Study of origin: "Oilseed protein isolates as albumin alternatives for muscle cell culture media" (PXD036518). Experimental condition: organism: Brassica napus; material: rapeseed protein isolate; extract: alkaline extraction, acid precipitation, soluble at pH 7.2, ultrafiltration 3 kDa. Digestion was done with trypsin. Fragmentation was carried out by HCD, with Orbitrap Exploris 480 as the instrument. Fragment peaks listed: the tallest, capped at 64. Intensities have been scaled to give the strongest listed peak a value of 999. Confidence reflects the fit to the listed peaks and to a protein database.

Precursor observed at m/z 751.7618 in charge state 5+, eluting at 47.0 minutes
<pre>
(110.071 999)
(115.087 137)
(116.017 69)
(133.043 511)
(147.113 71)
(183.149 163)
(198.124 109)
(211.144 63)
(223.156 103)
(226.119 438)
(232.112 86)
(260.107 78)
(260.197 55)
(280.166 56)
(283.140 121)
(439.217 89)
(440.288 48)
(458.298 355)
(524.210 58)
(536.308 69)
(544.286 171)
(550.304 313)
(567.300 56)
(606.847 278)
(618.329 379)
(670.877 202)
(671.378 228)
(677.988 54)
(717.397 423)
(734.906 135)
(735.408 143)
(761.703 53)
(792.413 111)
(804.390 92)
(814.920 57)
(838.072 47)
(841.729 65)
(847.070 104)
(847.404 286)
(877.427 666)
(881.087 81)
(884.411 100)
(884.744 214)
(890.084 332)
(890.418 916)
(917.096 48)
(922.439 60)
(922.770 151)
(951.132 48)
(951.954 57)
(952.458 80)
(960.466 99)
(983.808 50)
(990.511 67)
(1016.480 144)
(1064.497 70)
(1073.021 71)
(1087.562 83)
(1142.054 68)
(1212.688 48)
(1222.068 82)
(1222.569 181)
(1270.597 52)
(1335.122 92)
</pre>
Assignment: PQGPQQRPPLLQQC(+57.02)C(+57.02)NELHQEEPLC(+57.02)VC(+57.02)PTLK
Confidence in the match: near certain, 99%
Elemental formula: C158H256N48O50S4
Calculated monoisotopic mass: 3753.7848 Da
Precursor error: -3.2 ppm
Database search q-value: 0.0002
Order not shown by the fragments: P1-Q2, P4-R7, P8-L10, C15-N16, H19-E21, P28-T29
Assignments:
110.071  imm H
890.418  b22+++ isotope
877.427  y7
133.043  imm C(cam)
226.119  b2
717.397  y6
618.329  y5
458.298  y4
890.084  b22+++
550.304  b10++
847.404  b21+++ isotope
606.847  b11++
671.378  b12++ isotope
670.877  b12++
544.286  y9++
183.149  internal PL-CO
922.770  b23+++ isotope
1016.480  b17++
735.408  b13++ isotope
734.906  b13++
283.140  b3
792.413  b7
198.124  a2
847.070  b21+++
439.217  y7++
232.112  internal C(+57.02)V-CO
1087.562  y9
952.458  b16++ isotope
260.107  internal C(+57.02)V
1073.021  b18++
147.113  y1
990.511  y8
211.144  internal PL
922.439  b23+++
524.210  internal HQEE
814.920  b14++
951.954  b16++
260.197  y2
1212.688  b11
440.288  y4-H2O